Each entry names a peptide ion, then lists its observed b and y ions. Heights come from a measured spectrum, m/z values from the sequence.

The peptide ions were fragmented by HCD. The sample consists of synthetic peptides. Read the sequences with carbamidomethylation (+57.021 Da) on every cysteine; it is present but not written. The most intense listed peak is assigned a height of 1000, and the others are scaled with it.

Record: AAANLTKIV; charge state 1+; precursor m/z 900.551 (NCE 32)
783.472; 1000 (b8)
441.246; 730 (b5)
328.162; 620 (b4)
542.293; 490 (b6)
359.265; 360 (y3)
460.313; 270 (y4)
670.388; 270 (b7)
214.119; 140 (b3)
143.081; 130 (b2)
231.170; 60 (y2)
687.440; 50 (y6)
758.477; 50 (y7)
573.397; 40 (y5)
829.514; 20 (y8)

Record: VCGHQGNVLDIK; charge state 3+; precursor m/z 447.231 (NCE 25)
620.809; 1000 (y11²⁺)
260.197; 560 (y2)
540.793; 330 (y10²⁺)
147.113; 170 (y1)
512.283; 130 (y9²⁺)
540.748; 130 (b10²⁺)
488.308; 110 (y4)
753.310; 110 (b7)
758.441; 110 (y7)
377.158; 90 (b7²⁺)
260.106; 80 (b2)
426.693; 70 (b8²⁺)
886.499; 70 (y8)
375.224; 60 (y3)
852.378; 60 (b8)
454.187; 50 (b4)
587.376; 30 (y5)
701.419; 30 (y6)
291.626; 20 (b5²⁺)
582.245; 20 (b5)
1080.489; 20 (b10)
320.137; 10 (b6²⁺)
483.235; 10 (b9²⁺)
639.267; 10 (b6)

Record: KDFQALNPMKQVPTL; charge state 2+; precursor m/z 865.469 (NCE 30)
330.202; 1000 (y3)
700.871; 230 (b12²⁺)
1400.735; 220 (b12)
817.420; 180 (b7)
651.337; 170 (b11²⁺)
233.150; 140 (y2)
703.377; 100 (b6)
913.518; 90 (y8)
429.271; 80 (y4)
1045.514; 70 (b9)
1173.609; 70 (b10)
590.293; 60 (b5)
1301.667; 60 (b11)
244.129; 50 (b2)
749.398; 40 (b13²⁺)
799.922; 40 (b14²⁺)
1027.560; 40 (y9)
391.198; 30 (b3)
587.308; 30 (b10²⁺)
519.256; 20 (b4)
409.214; 10 (b7²⁺)
1140.645; 10 (y10)

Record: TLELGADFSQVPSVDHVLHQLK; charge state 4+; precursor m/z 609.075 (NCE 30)
636.857; 1000 (y11²⁺)
215.139; 190 (b2)
686.391; 160 (y12²⁺)
424.907; 110 (y11³⁺)
700.351; 110 (b7)
344.182; 90 (b3)
793.936; 90 (y14²⁺)
588.330; 70 (y10²⁺)
1272.706; 70 (y11)
874.526; 60 (y7)
585.324; 50 (b6)
847.420; 50 (b8)
989.553; 50 (y8)
147.113; 40 (y1)
525.314; 40 (y4)
544.814; 40 (y9²⁺)
750.420; 40 (y13²⁺)
260.197; 30 (y2)
457.266; 30 (b4)
737.467; 30 (y6)
867.470; 30 (y15²⁺)
1062.510; 30 (b10)
388.255; 20 (y3)
437.767; 20 (y7²⁺)
989.013; 20 (y18²⁺)
924.984; 10 (y16²⁺)
934.452; 10 (b9)

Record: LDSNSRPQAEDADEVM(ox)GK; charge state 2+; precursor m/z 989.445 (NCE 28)
875.389; 1000 (y16²⁺)
351.170; 338 (y3)
765.345; 294 (y7)
204.134; 235 (y2)
579.281; 235 (y5)
1213.544; 221 (b11)
1399.608; 206 (b13)
673.326; 162 (b6)
450.238; 147 (y4)
764.829; 118 (b14²⁺)
887.881; 88 (b16²⁺)
1528.651; 88 (b14)
1627.719; 88 (b15)
880.372; 74 (y8)
1098.517; 74 (b10)
1305.563; 74 (y12)
694.308; 44 (y6)
700.308; 44 (b13²⁺)
814.363; 44 (b15²⁺)
898.438; 44 (b8)
916.392; 44 (b17²⁺)
147.113; 29 (y1)
1009.414; 29 (y9)
774.852; 15 (y14²⁺)
932.903; 15 (y17²⁺)
969.475; 15 (b9)
1080.451; 15 (y10)
1284.582; 15 (b12)

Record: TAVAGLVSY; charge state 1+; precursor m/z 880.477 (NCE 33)
513.303; 1000 (b6)
400.219; 748 (b5)
272.160; 697 (b3)
173.092; 434 (b2)
343.198; 384 (b4)
269.113; 323 (y2)
612.372; 101 (b7)
182.081; 91 (y1)
368.182; 81 (y3)
481.266; 61 (y4)
609.324; 10 (y6)
699.404; 10 (b8)

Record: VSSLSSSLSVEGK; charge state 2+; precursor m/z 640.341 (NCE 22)
893.457; 1000 (y9)
1093.573; 490 (y11)
806.425; 420 (y8)
333.177; 360 (y3)
187.108; 280 (b2)
547.290; 210 (y11²⁺)
519.277; 190 (y5)
1180.606; 190 (y12)
204.134; 150 (y2)
719.393; 150 (y7)
1006.542; 150 (y10)
387.224; 130 (b4)
590.806; 120 (y12²⁺)
632.361; 120 (y6)
432.245; 110 (y4)
274.140; 90 (b3)
947.504; 80 (b10)
474.256; 70 (b5)
1076.547; 60 (b11)
848.436; 50 (b9)
761.404; 40 (b8)
147.113; 30 (y1)
561.288; 30 (b6)
648.320; 30 (b7)

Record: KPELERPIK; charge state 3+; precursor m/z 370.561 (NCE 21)
491.290; 1000 (y8²⁺)
482.285; 140 (b8²⁺)
468.282; 50 (b4)
147.113; 40 (y1)
755.477; 40 (y6)
442.764; 30 (y7²⁺)
378.242; 20 (y6²⁺)
884.520; 20 (y7)
257.179; 10 (y4²⁺)
357.250; 10 (y3)
425.743; 10 (b7²⁺)
642.393; 10 (y5)

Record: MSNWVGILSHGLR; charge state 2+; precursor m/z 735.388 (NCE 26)
852.505; 1000 (y8)
951.573; 410 (y9)
682.399; 270 (y6)
569.315; 190 (y5)
519.202; 180 (b4)
626.352; 160 (y11²⁺)
618.270; 130 (b5)
333.123; 120 (b3)
669.867; 100 (y12²⁺)
1137.653; 90 (y10)
795.484; 80 (y7)
482.283; 60 (y4)
345.224; 50 (y3)
175.119; 40 (y1)
675.292; 30 (b6)
788.376; 30 (b7)
901.460; 30 (b8)
219.080; 20 (b2)
426.756; 20 (y8²⁺)
476.290; 20 (y9²⁺)
1125.551; 20 (b10)
1251.696; 20 (y11)
1295.656; 20 (b12)
1338.728; 20 (y12)
288.203; 10 (y2)
988.492; 10 (b9)

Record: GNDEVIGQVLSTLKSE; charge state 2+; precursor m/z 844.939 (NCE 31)
1061.584; 1000 (y10)
1174.668; 750 (y11)
363.187; 520 (y3)
664.351; 490 (y6)
515.210; 450 (b5)
416.141; 430 (b4)
287.099; 330 (b3)
777.435; 310 (y7)
1273.736; 200 (y12)
577.319; 190 (y5)
476.271; 180 (y4)
876.504; 160 (y8)
172.072; 140 (b2)
628.294; 140 (b6)
235.092; 110 (y2)
1004.562; 110 (y9)
912.442; 100 (b9)
1025.526; 80 (b10)
813.374; 60 (b8)
685.315; 30 (b7)
1402.779; 30 (y13)
148.060; 20 (y1)
1112.558; 20 (b11)
1517.806; 20 (y14)

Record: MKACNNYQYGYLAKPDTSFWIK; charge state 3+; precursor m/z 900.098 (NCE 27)
993.504; 1000 (y8)
1220.076; 654 (y20²⁺)
1192.636; 269 (y10)
260.143; 192 (b2)
147.113; 154 (y1)
260.197; 154 (y2)
1121.599; 154 (y9)
1184.557; 154 (y19²⁺)
1393.566; 154 (b11)
1577.688; 154 (b13)
331.180; 115 (b3)
446.276; 115 (y3)
561.303; 115 (y9²⁺)
781.424; 115 (y6)
1010.418; 115 (b8)
1104.542; 115 (y18²⁺)
1127.009; 115 (b19²⁺)
1230.503; 115 (b10)
1305.720; 115 (y11)
1506.650; 115 (b12)
615.755; 77 (b10²⁺)
697.287; 77 (b11²⁺)
763.406; 77 (y13²⁺)
844.938; 77 (y14²⁺)
990.499; 77 (y16²⁺)
1047.520; 77 (y17²⁺)
1173.482; 77 (b9)
1276.590; 77 (b21²⁺)
1525.805; 77 (y13)
653.364; 38 (y11²⁺)
789.347; 38 (b13²⁺)
853.395; 38 (b14²⁺)
1688.868; 38 (y14)

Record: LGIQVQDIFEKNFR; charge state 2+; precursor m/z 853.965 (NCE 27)
1196.606; 1000 (y9)
712.370; 667 (y11²⁺)
840.436; 556 (y6)
1068.547; 556 (y8)
412.255; 444 (b4)
1295.674; 444 (y10)
768.912; 333 (y12²⁺)
797.423; 333 (y13²⁺)
953.520; 333 (y7)
436.230; 222 (y3)
511.324; 222 (b5)
564.325; 222 (y4)
648.341; 222 (y10²⁺)
693.368; 222 (y5)
754.409; 222 (b7)
284.197; 111 (b3)